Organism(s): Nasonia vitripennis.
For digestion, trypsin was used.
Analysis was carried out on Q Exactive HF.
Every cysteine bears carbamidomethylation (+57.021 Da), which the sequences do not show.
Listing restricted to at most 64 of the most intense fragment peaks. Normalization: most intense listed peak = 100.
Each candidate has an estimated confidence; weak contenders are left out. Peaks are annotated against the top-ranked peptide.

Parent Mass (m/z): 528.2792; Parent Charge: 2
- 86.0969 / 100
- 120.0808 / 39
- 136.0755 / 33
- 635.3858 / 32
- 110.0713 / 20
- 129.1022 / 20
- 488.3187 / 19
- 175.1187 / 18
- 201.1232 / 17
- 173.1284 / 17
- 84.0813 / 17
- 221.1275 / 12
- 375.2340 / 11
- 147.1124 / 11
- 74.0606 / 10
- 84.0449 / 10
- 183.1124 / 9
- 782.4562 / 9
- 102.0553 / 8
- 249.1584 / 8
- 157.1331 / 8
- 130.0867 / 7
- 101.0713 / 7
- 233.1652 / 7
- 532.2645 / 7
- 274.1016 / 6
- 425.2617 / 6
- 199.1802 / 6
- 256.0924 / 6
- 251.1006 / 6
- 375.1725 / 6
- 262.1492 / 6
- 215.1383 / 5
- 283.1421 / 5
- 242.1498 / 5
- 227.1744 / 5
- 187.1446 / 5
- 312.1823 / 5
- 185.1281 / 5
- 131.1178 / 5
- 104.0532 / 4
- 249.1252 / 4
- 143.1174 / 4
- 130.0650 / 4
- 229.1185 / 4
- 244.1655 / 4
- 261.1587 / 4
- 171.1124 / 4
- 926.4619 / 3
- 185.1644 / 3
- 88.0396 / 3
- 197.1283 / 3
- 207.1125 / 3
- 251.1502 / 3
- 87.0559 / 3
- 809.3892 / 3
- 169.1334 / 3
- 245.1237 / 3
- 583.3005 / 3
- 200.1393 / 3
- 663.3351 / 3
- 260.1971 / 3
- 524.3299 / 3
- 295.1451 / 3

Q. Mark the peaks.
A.
y1	175.1187
y2	262.1492
y3	375.2340
y4	488.3187
y5	635.3858
y6	782.4562
b3	274.1016
y2-NH3	245.1237
b3-H2O	256.0924
int. IS-CO	173.1284
int. IS-H2O	183.1124
int. II-CO	199.1802
int. IS	201.1232
int. II	227.1744
int. FI-CO	233.1652
int. FI	261.1587
int. FF	295.1451
imm. T	74.0606
imm. L/I	86.0969
imm. D	88.0396
imm. F	120.0808

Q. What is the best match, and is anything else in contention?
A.
1. GDTFFIISR: almost certain, 99%